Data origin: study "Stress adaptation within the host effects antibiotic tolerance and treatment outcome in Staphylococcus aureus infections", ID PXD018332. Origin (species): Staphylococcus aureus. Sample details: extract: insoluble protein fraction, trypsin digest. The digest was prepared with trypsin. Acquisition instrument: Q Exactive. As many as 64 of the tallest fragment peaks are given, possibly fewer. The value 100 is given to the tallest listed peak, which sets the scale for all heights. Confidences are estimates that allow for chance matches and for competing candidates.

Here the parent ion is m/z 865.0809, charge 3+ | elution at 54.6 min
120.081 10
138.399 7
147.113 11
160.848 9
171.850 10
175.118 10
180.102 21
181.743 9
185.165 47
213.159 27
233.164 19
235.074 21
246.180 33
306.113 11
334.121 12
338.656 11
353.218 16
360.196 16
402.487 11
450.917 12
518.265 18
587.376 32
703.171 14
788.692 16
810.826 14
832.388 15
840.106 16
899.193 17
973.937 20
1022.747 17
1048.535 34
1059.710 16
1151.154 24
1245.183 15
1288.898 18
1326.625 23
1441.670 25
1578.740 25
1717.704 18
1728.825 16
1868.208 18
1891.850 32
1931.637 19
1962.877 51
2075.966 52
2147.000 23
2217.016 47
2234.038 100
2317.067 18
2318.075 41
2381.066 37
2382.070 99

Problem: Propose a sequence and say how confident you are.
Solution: VLM[Oxidation]SALANAEHNYDMNTDELVVK
Certainty: almost certain

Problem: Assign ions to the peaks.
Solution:
* 147.11 = y1
* 246.18 = y2
* 587.38 = y5
* 1048.54 = y9
* 1326.63 = y11
* 1962.88 = y17
* 2075.97 = y18
* 2147.00 = y19
* 2234.04 = y20
* 2381.07 = y21
* 213.16 = b2
* 360.20 = b3
* 518.27 = b5
* 1891.85 = b17
* 2217.02 = y20-NH3
* 2317.07 = y21-CH4SO
* 185.17 = a2
* 235.07 = internal M[Oxidation]S
* 306.11 = internal M[Oxidation]SA
* 2318.08 = y21-CH4SO M+1
* 2382.07 = y21 M+1

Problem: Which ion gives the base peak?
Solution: m/z 2234.038 is labelled y20, which refers to the last 20 residues (SALANAEHNYDMNTDELVVK), charge 1+.

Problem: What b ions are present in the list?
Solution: b2, b3, b5 and b17.

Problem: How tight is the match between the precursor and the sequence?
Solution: Calculation gives m/z 865.0806, hence an error of +0.3 ppm.

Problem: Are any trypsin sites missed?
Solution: The peptide contains none.